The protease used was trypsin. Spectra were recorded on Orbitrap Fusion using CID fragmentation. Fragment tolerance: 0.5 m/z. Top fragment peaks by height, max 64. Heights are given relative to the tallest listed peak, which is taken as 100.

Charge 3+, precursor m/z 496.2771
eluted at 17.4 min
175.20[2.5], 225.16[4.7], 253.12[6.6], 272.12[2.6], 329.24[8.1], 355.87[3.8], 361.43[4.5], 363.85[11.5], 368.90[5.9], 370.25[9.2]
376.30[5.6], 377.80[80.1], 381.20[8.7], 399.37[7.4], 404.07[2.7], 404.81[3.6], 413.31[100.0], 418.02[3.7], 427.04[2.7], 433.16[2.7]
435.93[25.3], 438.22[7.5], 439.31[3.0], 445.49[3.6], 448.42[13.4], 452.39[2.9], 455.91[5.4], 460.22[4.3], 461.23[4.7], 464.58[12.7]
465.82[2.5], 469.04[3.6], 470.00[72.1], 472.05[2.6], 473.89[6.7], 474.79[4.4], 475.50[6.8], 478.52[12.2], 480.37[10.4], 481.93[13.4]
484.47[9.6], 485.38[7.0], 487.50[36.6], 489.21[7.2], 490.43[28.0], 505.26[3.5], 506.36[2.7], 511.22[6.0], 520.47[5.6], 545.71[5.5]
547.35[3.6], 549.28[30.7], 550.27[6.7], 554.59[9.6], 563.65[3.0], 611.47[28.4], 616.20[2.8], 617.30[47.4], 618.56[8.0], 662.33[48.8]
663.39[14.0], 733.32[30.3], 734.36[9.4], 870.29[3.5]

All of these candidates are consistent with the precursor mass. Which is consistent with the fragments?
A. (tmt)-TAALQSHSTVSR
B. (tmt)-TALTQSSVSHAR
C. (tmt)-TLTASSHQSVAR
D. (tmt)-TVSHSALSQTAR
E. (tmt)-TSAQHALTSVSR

Answer: E ((tmt)-TSAQHALTSVSR).

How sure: 99%
Fragment annotation:
m/z 413.31: b6 2+
m/z 377.80: b5 2+
m/z 470.00: b7 2+
m/z 662.33: y6
m/z 617.30: b4
m/z 549.28: y5
m/z 733.32: y7
m/z 490.43: prec-H2O 3+
m/z 435.93: y8 2+
m/z 663.39: y6 iso1
m/z 734.36: y7 iso1
m/z 489.21: b3
m/z 550.27: y5 iso1
m/z 175.20: y1